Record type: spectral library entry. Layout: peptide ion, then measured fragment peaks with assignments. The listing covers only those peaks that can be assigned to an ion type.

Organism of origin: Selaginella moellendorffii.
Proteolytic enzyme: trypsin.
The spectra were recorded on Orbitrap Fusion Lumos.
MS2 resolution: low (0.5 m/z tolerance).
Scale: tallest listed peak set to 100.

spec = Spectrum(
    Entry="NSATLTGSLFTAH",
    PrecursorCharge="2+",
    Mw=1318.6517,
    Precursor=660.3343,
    mz=np.array([588.7, 651.6, 732.6, 815.6, 833.6, 834.7, 946.7, 1047.8]),
    intensity=np.array([39.9, 100.0, 28.8, 29.5, 32.1, 14.6, 21.0, 19.9]),
    assignment=["y(5)", "precursor-H2O 2+", "y(7) or b(8)", "y(8)-H2O", "y(8)", "y(8) isotope", "y(9)", "y(10)"]
)
Assignment confidence: high

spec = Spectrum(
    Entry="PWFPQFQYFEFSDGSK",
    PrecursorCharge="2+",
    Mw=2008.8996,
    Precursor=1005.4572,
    mz=np.array([431.3, 640.5, 769.5, 790.7, 803.6, 864.2, 916.6, 917.7, 931.8, 1079.7, 1080.8, 1094.6, 1189.8, 1207.8, 1354.9, 1355.9, 1580.1, 1581.0, 1720.1, 1727.1, 1728.1]),
    intensity=np.array([11.8, 3.7, 4.8, 17.2, 4.1, 50.9, 7.8, 3.7, 4.5, 10.6, 3.8, 4.2, 4.6, 9.5, 11.4, 5.3, 100.0, 43.7, 4.7, 19.2, 9.0]),
    assignment=["b(3)", "y(6)", "y(7)", "y(13) 2+", "b(6)", "y(14) 2+", "y(8)", "y(8) isotope", "b(7)", "y(9)", "y(9) isotope", "b(8)", "y(10)-H2O", "y(10)", "y(11)", "y(11) isotope", "y(13)", "y(13) isotope", "b(13)", "y(14)", "y(14) isotope"]
)
Assignment confidence: very high

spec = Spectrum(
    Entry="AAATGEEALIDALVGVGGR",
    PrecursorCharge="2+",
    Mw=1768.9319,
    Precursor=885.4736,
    mz=np.array([445.4, 544.5, 657.6, 728.7, 796.7, 814.6, 843.7, 844.7, 927.7, 956.8, 957.8, 1042.7, 1069.8, 1113.8, 1141.0, 1226.9, 1326.0, 1327.0, 1383.0, 1482.1, 1483.1]),
    intensity=np.array([68.0, 35.2, 25.0, 27.9, 26.4, 39.3, 100.0, 33.5, 34.5, 80.3, 24.9, 30.8, 53.6, 23.2, 41.4, 42.7, 72.8, 23.8, 28.0, 45.0, 23.0]),
    assignment=["y(5)", "y(6)", "y(7)", "y(8)", "b(9)-H2O", "b(9)", "y(9)", "y(9) isotope", "b(10)", "y(10)", "y(10) isotope", "b(11)", "y(11)", "b(12)", "y(12)", "b(13)", "b(14)", "b(14) isotope", "b(15)", "b(16)", "b(16) isotope"]
)
Assignment confidence: very high